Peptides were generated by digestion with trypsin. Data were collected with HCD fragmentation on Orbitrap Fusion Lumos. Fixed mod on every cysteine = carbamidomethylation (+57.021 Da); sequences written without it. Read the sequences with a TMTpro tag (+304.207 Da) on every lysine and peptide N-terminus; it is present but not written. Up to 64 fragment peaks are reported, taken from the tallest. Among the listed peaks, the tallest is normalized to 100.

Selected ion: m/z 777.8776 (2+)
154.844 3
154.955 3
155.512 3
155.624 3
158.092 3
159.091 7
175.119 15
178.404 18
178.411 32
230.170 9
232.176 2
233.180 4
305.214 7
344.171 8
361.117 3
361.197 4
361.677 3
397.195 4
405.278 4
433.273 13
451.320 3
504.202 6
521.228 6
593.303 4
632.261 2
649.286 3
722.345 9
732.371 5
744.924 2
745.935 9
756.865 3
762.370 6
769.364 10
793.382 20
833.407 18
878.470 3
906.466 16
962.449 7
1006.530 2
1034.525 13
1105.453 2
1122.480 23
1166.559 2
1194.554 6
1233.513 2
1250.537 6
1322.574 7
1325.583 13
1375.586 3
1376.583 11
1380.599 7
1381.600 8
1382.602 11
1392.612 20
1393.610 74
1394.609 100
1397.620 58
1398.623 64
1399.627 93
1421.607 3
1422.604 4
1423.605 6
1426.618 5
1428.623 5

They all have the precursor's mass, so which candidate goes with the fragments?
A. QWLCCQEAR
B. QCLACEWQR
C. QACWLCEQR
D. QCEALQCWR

QCEALQCWR, candidate D. b and y ions matched: 3 for A, 5 for B, 3 for C and 15 for D.

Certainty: firm
Annotated peaks: 175.119 y1; 361.197 y2; 521.228 y3; 649.286 y4; 762.370 y5; 833.407 y6; 962.449 y7; 1122.480 y8; 433.273 b1; 593.303 b2; 722.345 b3; 793.382 b4; 906.466 b5; 1034.525 b6; 1194.554 b7; 158.092 y1-NH3; 344.171 y2-NH3; 504.202 y3-NH3; 632.261 y4-NH3; 1105.453 y8-NH3; 405.278 a1; 878.470 a5; 1006.530 a6; 1166.559 a7; 769.364 precursor-NH3^2; 361.117 int CEA; 159.091 immonium W; 305.214 intact tag